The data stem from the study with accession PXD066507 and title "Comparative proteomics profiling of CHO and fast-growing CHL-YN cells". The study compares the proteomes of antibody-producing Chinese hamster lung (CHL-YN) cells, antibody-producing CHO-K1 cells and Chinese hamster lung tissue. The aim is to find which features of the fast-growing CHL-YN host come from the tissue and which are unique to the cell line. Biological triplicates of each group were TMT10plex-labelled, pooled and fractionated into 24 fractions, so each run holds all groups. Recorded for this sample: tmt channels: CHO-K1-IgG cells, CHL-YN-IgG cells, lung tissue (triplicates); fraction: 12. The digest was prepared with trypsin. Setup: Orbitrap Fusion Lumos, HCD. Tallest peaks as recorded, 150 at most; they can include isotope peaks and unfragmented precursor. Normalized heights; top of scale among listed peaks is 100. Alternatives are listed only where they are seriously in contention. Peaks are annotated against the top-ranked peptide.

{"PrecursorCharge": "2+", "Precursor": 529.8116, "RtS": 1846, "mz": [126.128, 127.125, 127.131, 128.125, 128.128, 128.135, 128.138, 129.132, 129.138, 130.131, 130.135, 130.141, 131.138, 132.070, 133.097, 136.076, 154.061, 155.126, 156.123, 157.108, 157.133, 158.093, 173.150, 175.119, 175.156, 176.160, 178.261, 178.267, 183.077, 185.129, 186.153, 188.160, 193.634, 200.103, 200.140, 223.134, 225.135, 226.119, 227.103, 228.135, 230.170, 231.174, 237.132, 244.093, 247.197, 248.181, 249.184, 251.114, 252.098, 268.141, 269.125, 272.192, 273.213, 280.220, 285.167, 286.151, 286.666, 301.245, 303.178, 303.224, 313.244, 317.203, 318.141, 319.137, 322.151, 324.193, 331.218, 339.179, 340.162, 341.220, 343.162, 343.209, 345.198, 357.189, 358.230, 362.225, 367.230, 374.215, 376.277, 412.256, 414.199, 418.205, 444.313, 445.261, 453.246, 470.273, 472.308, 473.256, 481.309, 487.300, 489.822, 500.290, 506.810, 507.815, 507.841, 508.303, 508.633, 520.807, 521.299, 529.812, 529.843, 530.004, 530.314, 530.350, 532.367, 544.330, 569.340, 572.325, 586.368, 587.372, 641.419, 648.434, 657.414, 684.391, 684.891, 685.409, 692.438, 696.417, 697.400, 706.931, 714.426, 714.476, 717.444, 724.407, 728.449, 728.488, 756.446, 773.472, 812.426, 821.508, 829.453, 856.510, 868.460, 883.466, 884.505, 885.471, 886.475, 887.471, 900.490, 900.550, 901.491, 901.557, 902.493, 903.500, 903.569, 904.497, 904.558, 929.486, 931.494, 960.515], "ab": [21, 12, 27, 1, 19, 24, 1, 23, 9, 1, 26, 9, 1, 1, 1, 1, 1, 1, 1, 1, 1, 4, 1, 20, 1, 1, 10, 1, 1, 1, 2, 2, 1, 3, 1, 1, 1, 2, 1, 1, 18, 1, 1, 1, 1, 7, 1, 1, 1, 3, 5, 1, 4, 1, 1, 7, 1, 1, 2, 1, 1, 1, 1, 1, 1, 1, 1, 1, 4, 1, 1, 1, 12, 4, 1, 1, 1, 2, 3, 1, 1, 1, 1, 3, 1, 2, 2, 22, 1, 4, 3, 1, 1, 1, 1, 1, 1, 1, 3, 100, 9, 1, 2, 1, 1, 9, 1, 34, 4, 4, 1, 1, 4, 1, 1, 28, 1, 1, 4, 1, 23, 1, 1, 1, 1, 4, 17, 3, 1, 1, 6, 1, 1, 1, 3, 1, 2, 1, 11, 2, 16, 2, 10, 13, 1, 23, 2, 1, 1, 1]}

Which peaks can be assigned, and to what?
175.119 is y1+, 303.178 is y2+, 374.215 is y3+, 487.300 is y4+, 586.368 is y5+, 714.426 is y6+, 345.198 is b1+, 473.256 is b2+, 572.325 is b3+, 685.409 is b4+, 756.446 is b5+, 884.505 is b6+, 157.108 is y1-H2O+, 158.093 is y1-NH3+, 285.167 is y2-H2O+, 286.151 is y2-NH3+, 357.189 is y3-NH3+, 470.273 is y4-NH3+, 569.340 is y5-NH3+, 697.400 is y6-NH3+, 317.203 is a1+, 445.261 is a2+, 544.330 is a3+, 657.414 is a4+, 728.449 is a5+, 856.510 is a6+, 520.807 is parent-H2O++, 521.299 is parent-NH3++, 529.812 is parent++, 157.133 is int. LA-CO, 185.129 is int. LA, 200.103 is int. AQ, 200.140 is int. QV-CO, 228.135 is int. QV, 341.220 is int. QVL, 412.256 is int. QVLA, 230.170 is cleaved tag, 126.128 is reporter, 127.125 is reporter, 127.131 is reporter, 128.125 is reporter, 128.128 is reporter, 128.135 is reporter, 128.138 is reporter, 129.132 is reporter, 129.138 is reporter, 130.131 is reporter, 130.135 is reporter, 130.141 is reporter, 131.138 is reporter, 231.174 is cleaved tag isotope, 530.314 is parent++ isotope

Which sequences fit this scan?
(tmt)-DQVLAQR (0.99)

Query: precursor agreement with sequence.
Expected m/z 529.8114; deviation +0.3 ppm.